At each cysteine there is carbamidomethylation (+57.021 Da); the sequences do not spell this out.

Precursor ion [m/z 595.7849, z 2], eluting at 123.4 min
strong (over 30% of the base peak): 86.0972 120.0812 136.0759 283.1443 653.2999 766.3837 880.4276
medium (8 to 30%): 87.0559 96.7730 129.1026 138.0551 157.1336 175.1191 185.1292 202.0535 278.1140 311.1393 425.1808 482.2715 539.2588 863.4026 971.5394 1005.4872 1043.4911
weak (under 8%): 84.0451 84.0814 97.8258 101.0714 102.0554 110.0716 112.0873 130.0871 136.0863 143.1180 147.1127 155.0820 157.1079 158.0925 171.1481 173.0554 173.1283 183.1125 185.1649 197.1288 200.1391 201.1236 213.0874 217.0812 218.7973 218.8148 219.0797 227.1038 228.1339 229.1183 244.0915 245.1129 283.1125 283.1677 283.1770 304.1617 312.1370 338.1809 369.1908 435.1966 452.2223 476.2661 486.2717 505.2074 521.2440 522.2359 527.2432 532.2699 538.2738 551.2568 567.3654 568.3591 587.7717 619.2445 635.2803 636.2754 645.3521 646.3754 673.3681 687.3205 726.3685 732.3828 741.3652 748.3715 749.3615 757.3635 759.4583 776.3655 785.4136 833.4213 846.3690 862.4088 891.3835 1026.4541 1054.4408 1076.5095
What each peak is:
y1+ +R 175.1191
y2+ +Y 338.1809
y3+ +N 452.2223
y4+ +S 539.2588
y5+ +N 653.2999
y6+ +L 766.3837
y7+ +N 880.4276
y8+ +Y 1043.4911
b2+ +FY 311.1393
b3+ +N 425.1808
y1-H2O+ 157.1079
y1-NH3+ 158.0925
y3-NH3+ 435.1966
y4-NH3+ 522.2359
y5-NH3+ 636.2754
y6-H2O+ 748.3715
y6-NH3+ 749.3615
y7-H2O+ 862.4088
y7-NH3+ 863.4026
b4-NH3+ 521.2440
b5-NH3+ 635.2803
a2+ 283.1443
int NL-CO 200.1391
int NL 228.1339
int YN 278.1140
Imm-L/I 86.0972
Imm-N 87.0559
Imm-R-NH3 112.0873
Imm-F 120.0812
Imm-Y 136.0759
First choice: FYNLNSNYR
Confidence in the match: very strong, 99%
Mods: none
Monoisotopic mass: 1189.5516 Da
Precursor mass error: +3.0 ppm
Share of listed intensity explained: 69%
Bonds covered: 8 of 8
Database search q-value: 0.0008
Residues the ladder does not order: none

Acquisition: The peptides come from proteins digested with trypsin. Mass spectrometer: Q Exactive. Fragmentation method: HCD.